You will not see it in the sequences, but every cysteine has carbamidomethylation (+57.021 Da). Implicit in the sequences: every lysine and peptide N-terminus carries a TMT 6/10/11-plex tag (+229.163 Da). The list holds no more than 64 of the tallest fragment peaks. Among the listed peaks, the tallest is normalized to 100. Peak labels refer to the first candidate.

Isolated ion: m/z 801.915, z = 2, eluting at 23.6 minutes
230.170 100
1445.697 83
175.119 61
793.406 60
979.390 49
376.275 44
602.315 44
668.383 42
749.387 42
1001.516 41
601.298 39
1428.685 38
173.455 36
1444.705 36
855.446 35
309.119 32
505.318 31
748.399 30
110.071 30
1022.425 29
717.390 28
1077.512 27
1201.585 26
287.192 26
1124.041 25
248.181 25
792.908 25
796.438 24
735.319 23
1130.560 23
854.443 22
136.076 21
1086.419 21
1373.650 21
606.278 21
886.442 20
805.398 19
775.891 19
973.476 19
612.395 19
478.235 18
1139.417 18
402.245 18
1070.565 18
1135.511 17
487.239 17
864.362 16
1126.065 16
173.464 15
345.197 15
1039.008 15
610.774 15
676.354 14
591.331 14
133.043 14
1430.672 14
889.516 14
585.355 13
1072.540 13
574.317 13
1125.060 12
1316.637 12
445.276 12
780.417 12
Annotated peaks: 175.119 -> y1; 402.245 -> y3; 717.390 -> y6; 854.443 -> y7; 1001.516 -> y8; 1130.560 -> y9; 1316.637 -> y10; 287.192 -> b1; 602.315 -> b3; 749.387 -> b4; 886.442 -> b5; 973.476 -> b6; 487.239 -> b6 2+; 1072.540 -> b7; 1201.585 -> b8; 601.298 -> b8 2+; 478.235 -> b6-H2O 2+; 445.276 -> a2; 574.317 -> a3; 792.908 -> precursor-H2O 2+; 793.406 -> precursor-NH3 2+; 110.071 -> imm H; 230.170 -> intact tag
Best candidate: GWEFHSVELNR
Probability: 99%
Modifications: only the fixed ones | Monoisotopic mass: 1601.8153 Da | Intensity explained: 41% | Backbone bonds with an ion: 9 of 10 | Source protein: Endosome/lysosome-associated apoptosis and autophagy regulator 1 (ELAPOR1, Q6UXG2) | Residues: 227-237 | Organism: Homo sapiens

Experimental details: The sample was obtained from Homo sapiens. Proteolytic enzyme: trypsin. The instrument in this experiment was Orbitrap Fusion; ions were fragmented by HCD.